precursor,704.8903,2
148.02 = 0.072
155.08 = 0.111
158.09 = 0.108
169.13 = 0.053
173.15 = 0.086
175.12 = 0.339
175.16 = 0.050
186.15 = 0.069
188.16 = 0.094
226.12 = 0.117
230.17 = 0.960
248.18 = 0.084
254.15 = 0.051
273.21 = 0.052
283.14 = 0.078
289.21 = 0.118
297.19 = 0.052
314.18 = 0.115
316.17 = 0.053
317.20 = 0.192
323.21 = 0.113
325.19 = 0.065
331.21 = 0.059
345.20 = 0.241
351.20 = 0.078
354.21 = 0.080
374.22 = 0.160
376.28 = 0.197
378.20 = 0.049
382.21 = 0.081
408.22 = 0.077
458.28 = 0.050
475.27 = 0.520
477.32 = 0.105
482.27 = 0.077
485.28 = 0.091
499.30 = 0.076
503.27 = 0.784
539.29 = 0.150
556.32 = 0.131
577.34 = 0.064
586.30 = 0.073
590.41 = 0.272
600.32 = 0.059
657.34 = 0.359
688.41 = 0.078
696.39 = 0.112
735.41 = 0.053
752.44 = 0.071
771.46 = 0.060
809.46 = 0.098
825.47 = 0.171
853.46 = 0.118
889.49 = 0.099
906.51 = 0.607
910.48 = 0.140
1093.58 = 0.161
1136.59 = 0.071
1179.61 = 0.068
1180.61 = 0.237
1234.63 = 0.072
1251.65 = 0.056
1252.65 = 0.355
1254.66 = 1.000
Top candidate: [TMT6plex]-SGQ[Deamidated]PGPVGPAGVR
Confidence: 99%
Elemental formula: C58[13C]4H102N17[15N]O19 | Error: -0.9 ppm | Cleavages seen: 9 of 12 | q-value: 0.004 | From protein: Collagen alpha-2(I) chain (Col1a2, Q01149) | Protein's organism: Mus musculus | Neutral mass: 1407.766 Da
Assignments:
- y(1), 175.12
- y(3), 331.21
- y(5), 499.30
- y(6), 556.32
- y(8), 752.44
- y(9), 809.46
- y(10), 906.51
- b(1), 317.20
- b(2), 374.22
- b(3), 503.27
- b(4), 600.32
- b(5), 657.34
- b(7), 853.46
- b(8), 910.48
- y(1)-NH3, 158.09
- y(3)-NH3, 314.18
- y(5)-NH3, 482.27
- y(6)-NH3, 539.29
- y(8)-NH3, 735.41
- y(10)-NH3, 889.49
- a(1), 289.21
- a(3), 475.27
- a(7), 825.47
- internal PG, 155.08
- internal GPA, 226.12
- internal GPV, 254.15
- internal GPAG, 283.14
- internal VGPA, 325.19
- internal PGPV, 351.20
- internal PGPVG, 408.22
- cleaved tag, 230.17

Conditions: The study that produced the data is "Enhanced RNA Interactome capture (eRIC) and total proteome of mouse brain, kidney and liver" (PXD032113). The sample was prepared from Mus musculus. Conditions of this sample: strain: C57BL/6J; genotype: wild type. Digestion protease: trypsin. The instrument was Orbitrap Fusion Lumos.